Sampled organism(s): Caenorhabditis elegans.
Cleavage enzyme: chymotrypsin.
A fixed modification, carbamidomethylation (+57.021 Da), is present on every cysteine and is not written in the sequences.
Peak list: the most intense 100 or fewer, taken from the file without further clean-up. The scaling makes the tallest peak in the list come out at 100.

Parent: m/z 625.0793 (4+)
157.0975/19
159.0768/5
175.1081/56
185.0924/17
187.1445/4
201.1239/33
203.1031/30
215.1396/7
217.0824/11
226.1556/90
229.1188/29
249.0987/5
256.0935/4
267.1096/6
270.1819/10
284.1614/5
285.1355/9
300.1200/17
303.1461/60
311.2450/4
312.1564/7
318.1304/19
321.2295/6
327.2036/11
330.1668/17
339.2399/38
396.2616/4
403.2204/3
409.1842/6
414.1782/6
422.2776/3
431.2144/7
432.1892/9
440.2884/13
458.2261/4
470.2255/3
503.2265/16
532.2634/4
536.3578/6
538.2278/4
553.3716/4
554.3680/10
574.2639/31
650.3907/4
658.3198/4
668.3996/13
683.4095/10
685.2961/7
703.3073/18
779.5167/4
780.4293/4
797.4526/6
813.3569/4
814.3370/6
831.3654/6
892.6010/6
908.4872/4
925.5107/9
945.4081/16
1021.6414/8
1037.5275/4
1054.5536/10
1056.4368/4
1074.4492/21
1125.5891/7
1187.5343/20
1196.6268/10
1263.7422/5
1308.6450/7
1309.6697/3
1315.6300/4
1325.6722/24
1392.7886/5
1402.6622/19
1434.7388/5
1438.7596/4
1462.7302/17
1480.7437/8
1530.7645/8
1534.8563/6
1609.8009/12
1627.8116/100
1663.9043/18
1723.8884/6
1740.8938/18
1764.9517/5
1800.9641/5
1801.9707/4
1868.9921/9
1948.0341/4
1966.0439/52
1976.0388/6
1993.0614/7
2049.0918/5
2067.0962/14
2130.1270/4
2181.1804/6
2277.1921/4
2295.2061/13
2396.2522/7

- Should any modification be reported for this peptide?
  No, none.

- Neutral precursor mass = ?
  By the relation M = (m/z − 1.00728) × 4, M is 2496.288 Da.

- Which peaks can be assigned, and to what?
  1627.81 y14; 226.16 PK internal; 303.15 y2; 175.11 a2; 1966.04 y17; 339.24 PKI internal; 201.12 DL-CO internal; 574.26 y5; 203.10 b2; 229.12 DL internal; 1074.45 y9; 1187.53 y10; 1402.66 y12; 318.13 b3; 703.31 y6; 1740.89 y15; 185.09 b2-H2O; 300.12 b3-H2O; 330.17 TDL internal; 503.23 y4; 945.41 y8; 2067.10 y18; 2295.21 y20; 440.29 LTPK internal; 1609.80 y14-H2O; 217.08 TD internal; 327.20 TPK internal; 683.41 PKSKLE internal; 554.37 PKSKL internal; 432.19 y3; 285.14 y2-H2O; 1868.99 y16; 1530.76 y13; 215.14 LT internal; 685.30 y6-H2O; 2396.25 y21; 312.16 TDL-H2O internal; 431.21 b4; 831.37 y7; 414.18 y3-H2O; 814.34 y7-NH3; 267.11 EH internal; 409.18 AAEH internal; 2049.09 b19-NH3; 249.10 EH-H2O internal; 1315.63 y11; 187.14 LT-CO internal; 2277.19 y20-H2O; 813.36 y7-H2O; 532.26 b5; 1056.44 y9-H2O; 658.32 y11++; 1948.03 y17-H2O; 403.22 a4

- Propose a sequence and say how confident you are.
  TTDLTPKIPKSKLENQEAAEHF (0.99)

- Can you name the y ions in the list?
  y2, y3, y4, y5, y6, y7, y8, y9, y10, y11, y12, y13, y14, y15, y16, y17, y18, y20 and y21.

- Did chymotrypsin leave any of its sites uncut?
  Cleavage was missed after L4 and L13, for a total of 2.